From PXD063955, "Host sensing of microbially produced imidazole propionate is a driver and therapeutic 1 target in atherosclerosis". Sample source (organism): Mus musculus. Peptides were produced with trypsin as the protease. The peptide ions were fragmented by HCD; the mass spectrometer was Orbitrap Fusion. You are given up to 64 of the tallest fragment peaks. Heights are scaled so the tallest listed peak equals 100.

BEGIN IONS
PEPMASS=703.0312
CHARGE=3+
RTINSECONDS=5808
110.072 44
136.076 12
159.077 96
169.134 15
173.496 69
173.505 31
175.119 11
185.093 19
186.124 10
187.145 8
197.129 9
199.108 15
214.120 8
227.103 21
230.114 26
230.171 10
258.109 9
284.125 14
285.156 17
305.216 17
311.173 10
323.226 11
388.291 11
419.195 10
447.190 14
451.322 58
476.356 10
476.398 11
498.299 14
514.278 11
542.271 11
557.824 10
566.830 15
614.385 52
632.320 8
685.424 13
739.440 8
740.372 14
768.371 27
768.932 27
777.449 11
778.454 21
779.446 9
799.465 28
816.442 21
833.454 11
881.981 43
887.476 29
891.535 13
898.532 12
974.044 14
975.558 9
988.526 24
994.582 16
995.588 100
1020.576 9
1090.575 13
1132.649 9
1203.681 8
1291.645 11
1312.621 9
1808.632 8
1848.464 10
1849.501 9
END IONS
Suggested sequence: SAADPEGYLAHPVNAYK[TMTpro] (prob. 99%)
Mods: a TMTpro tag on K17; Chemical formula: C89[13C]7H144N22[15N]2O29; Share of listed intensity explained: 58%; Backbone bonds with an ion: 13 of 16; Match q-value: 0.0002; Protein match: Prolyl 4-hydroxylase subunit alpha-2 (P4ha2, Q60716); Location: 74-90; Neutral mass: 2106.072 Da
Fragment ions:
| m/z | ion |
|---|---|
| 110.07 | imm. H |
| 136.08 | imm. Y |
| 159.08 | b2 |
| 169.13 | int(PV-CO) |
| 186.12 | int(VN-CO) |
| 197.13 | int(PV) |
| 199.11 | int(PE-CO) |
| 214.12 | int(VN) |
| 227.10 | int(PE) |
| 230.11 | b3 |
| 258.11 | int(AAD) |
| 284.13 | int(ADP) |
| 285.16 | int(VNA) |
| 305.22 | tag ion |
| 311.17 | int(PVN) |
| 447.19 | int(PEGY) |
| 451.32 | y1 |
| 498.30 | y6^2 |
| 566.83 | y7^2 |
| 614.39 | y2 |
| 685.42 | y3 |
| 768.93 | y11^2 |
| 799.47 | y4 |
| 833.45 | y12^2 |
| 881.98 | y13^2 |
| 898.53 | y5 |
| 995.59 | y6 |
| 1132.65 | y7 |
| 1203.68 | y8 |